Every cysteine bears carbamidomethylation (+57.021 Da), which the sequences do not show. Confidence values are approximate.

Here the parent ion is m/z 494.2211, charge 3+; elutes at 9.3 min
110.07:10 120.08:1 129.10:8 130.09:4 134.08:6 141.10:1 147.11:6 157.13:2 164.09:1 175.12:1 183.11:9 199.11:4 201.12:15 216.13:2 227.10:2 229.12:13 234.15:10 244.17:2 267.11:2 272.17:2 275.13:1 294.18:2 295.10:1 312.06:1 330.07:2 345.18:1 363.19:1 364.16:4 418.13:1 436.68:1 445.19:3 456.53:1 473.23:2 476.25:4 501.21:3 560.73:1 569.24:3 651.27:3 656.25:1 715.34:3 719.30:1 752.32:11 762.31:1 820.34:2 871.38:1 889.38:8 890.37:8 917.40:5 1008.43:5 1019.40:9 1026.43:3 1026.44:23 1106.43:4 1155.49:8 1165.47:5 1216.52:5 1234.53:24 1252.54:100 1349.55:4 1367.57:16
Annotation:
mz,ion
147.11,y1+
234.15,y2+
363.19,y3+
651.27,y5+
752.32,y6+
889.38,y7+
445.19,y7++
1026.44,y8+
1155.49,y9+
1252.54,y10+
1367.57,y11+
456.53,y11+++
229.12,b2+
129.10,y1-H2O+
130.09,y1-NH3+
216.13,y2-H2O+
345.18,y3-H2O+
871.38,y7-H2O+
436.68,y7-NH3++
1008.43,y8-H2O+
569.24,y9-H2O++
1234.53,y10-H2O+
1349.55,y11-H2O+
201.12,a2+
199.11,int PE-CO
227.10,int PE
267.11,int EH
275.13,int HH
364.16,int PEH
110.07,imm(H)
Best candidate: IDPEHHTCQESK, probability 0.99
Formula: C60H93N19O23S
Error: +0.2 ppm
Explained intensity: 77%
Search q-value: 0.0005
Observed mass: 1479.641 Da

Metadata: Enzyme used for proteolysis: trypsin. Mass spectrometer: Q Exactive Plus.